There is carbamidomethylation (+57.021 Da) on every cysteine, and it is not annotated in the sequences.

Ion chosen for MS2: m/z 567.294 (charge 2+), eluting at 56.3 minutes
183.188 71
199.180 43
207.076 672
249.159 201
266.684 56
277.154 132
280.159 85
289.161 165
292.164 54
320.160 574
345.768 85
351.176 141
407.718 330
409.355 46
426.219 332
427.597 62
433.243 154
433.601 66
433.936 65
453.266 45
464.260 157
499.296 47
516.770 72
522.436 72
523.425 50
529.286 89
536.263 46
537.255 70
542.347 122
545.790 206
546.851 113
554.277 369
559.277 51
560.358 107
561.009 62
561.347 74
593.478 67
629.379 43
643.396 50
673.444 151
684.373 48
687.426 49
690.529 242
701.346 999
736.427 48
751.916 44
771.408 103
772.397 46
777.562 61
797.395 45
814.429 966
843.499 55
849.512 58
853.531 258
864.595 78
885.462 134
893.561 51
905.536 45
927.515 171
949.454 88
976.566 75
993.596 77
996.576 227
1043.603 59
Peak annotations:
- b1, 207.076
- y3, 289.161
- a2, 292.164
- b2, 320.160
- y6(2+), 351.176
- y7(2+), 407.718
- y4, 426.219
- b3, 433.243
- y8(2+), 464.260
- y5-NH3, 537.255
- y5, 554.277
- y6, 701.346
- y7, 814.429
- y8, 927.515
Suggested sequence: (carb)-YILFQHGGR (99%)
Mods: carbamylation on the N-terminus | Elemental formula: C52H76N16O13 | Share of listed intensity explained: 55% | Bonds covered: 6 of 8 | Species: Homo sapiens | Order not fixed by the main ion series: G7-R9

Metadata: Species: Homo sapiens. Conditions of this sample: strain: BT-474; material: cultured breast cancer cells; extract: full proteome, hydrophilic strong anion exchange fractionation; fraction: 3. Protein digestion was performed with trypsin. Note that fragmentation was by HCD.